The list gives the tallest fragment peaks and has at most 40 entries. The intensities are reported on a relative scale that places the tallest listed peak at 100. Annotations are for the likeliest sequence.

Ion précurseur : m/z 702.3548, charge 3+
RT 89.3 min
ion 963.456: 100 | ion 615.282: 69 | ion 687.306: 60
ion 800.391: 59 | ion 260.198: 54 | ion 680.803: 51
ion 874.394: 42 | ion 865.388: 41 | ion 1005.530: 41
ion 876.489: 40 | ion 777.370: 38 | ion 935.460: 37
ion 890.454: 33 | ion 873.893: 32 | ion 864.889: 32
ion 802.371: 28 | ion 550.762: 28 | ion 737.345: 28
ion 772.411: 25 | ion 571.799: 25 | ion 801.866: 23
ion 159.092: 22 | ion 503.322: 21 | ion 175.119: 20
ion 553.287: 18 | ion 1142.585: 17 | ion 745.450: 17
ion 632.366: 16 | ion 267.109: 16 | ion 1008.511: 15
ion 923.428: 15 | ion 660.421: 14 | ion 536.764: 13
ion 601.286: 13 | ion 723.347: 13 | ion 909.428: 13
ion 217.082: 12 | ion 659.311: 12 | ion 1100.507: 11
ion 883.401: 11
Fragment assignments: none
Assignment: unknown

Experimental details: Enzyme: trypsin. The data come from Q Exactive.